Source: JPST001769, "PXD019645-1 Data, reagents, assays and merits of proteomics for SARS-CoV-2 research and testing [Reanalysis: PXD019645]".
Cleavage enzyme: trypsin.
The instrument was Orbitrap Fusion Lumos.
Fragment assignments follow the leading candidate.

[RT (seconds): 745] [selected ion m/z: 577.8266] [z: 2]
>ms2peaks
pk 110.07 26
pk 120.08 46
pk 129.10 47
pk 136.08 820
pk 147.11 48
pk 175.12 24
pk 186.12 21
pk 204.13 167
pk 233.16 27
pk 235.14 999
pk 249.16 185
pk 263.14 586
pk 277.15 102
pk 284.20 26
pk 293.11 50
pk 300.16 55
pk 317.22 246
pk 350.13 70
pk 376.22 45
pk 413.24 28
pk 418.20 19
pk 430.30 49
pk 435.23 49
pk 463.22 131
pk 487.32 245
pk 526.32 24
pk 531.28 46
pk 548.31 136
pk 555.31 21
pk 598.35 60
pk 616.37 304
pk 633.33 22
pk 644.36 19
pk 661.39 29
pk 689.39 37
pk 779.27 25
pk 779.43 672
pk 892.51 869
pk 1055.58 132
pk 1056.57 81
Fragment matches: y1 +K 147.11, y2 +G 204.13, y3 +L 317.22, y4 +L 430.30, y5 +G 487.32, y6 +E 616.37, y7 +Y 779.43, y8 +L 892.51, y9 +Y 1055.58, b2 +VY 263.14, b3 +L 376.22, y1-18 129.10, y2-18 186.12, y6-18 598.35, a2 235.14, internal YL-28 249.16, internal YL 277.15, internal GLL 284.20, internal YE 293.11, internal EGL 300.16, internal YEG 350.13, internal EGLL 413.24, internal LYEG 463.22, immonium Y 136.08
Best candidate: VYLYEGLLGK (prob. 0.99)
Modifications: none
Theoretical neutral mass: 1153.6383 Da
Precursor error: +0.3 ppm
Intensity explained: 90%
Bond coverage: 9 of 9
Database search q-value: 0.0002